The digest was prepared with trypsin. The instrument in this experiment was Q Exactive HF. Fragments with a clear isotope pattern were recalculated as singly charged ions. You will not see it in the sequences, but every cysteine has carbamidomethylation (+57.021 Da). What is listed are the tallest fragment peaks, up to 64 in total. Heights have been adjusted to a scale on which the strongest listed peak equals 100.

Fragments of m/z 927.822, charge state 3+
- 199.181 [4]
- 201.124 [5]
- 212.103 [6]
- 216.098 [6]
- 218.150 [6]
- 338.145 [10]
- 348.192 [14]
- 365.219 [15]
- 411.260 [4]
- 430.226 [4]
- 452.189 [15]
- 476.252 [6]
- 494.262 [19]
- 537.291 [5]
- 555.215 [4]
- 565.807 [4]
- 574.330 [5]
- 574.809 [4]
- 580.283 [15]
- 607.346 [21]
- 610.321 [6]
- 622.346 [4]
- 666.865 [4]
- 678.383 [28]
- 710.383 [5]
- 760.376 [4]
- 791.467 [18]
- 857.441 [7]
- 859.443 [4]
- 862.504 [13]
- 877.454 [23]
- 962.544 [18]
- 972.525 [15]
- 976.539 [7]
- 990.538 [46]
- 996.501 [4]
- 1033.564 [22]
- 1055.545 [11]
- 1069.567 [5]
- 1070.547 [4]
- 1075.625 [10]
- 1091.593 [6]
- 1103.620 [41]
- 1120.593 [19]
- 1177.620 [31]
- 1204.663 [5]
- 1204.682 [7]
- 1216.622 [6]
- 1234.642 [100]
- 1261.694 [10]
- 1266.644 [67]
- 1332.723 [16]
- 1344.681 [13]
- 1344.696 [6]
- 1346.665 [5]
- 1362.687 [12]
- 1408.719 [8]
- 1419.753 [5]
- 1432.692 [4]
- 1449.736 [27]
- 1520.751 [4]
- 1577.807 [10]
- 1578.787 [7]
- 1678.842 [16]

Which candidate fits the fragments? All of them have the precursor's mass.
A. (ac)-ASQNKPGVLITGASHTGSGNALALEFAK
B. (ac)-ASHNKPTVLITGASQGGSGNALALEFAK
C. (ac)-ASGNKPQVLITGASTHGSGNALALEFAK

Candidate B.

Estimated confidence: very high, 98%
Fragment matches: [(201.124, "y2-17"), (216.098, "internal SQ"), (218.150, "y2"), (338.145, "b3"), (348.192, "y3-17"), (365.219, "y3"), (411.260, "internal PTVL"), (430.226, "b8-18^2"), (452.189, "b4"), (476.252, "y4-18"), (494.262, "y4"), (580.283, "b5"), (607.346, "y5"), (622.346, "b12-18^2"), (666.865, "b13^2"), (678.383, "y6"), (710.383, "b14^2"), (760.376, "b7-18"), (791.467, "y7"), (859.443, "b8-18"), (862.504, "y8"), (877.454, "b8"), (962.544, "a9"), (972.525, "b9-18"), (976.539, "y9"), (990.538, "b9"), (1033.564, "y10"), (1075.625, "a10"), (1103.620, "b10"), (1120.593, "y11"), (1177.620, "y12"), (1204.663, "b11"), (1216.622, "y13-18"), (1234.642, "y13"), (1261.694, "b12"), (1332.723, "b13"), (1344.696, "y14-18"), (1362.687, "y14"), (1419.753, "b14"), (1449.736, "y15"), (1577.807, "y17"), (1678.842, "y18")]